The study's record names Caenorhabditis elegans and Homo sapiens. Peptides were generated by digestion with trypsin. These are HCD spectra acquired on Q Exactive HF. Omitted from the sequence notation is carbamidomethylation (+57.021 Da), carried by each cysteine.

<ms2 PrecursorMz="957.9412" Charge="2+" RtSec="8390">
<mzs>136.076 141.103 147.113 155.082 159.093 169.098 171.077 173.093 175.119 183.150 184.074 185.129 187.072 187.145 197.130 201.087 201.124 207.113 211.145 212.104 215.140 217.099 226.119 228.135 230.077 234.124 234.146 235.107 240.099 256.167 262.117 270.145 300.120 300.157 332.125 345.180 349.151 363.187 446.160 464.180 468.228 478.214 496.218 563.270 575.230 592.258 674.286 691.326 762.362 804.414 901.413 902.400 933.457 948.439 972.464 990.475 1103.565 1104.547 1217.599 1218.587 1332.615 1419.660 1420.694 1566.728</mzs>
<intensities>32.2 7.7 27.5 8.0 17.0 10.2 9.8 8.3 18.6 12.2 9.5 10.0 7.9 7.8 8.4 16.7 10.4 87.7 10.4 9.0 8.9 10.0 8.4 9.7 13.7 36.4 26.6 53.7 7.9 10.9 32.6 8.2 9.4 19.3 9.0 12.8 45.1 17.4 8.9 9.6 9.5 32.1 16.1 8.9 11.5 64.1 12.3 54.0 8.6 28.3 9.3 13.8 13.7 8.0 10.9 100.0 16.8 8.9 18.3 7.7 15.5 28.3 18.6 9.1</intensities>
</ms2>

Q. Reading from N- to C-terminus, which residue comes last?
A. Lysine (K).

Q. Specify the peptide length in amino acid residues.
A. It contains 17 residues.

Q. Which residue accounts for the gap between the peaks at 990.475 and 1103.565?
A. It works out to 113.090, which fits leucine or isoleucine (L/I) (residue mass 113.084).

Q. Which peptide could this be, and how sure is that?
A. {"SFNFSDNIGEIVNDESK": 0.99}

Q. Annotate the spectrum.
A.
  147.113 y1
  187.072 int(GE)
  207.113 a2
  217.099 b2-H2O
  228.135 int(NI)
  230.077 int(DN)
  234.124 int(FN-CO)
  234.146 y2
  235.107 b2
  262.117 int(FN)
  300.157 int(IGE)
  332.125 b3-NH3
  345.180 y3-H2O
  349.151 b3
  363.187 y3
  464.180 int(NFSD)
  478.214 y4
  496.218 b4
  575.230 y5-NH3
  592.258 y5
  691.326 y6
  804.414 y7
  933.457 y8
  972.464 y9-H2O
  990.475 y9
  1103.565 y10
  1217.599 y11
  1332.615 y12
  1419.660 y13
  1566.728 y14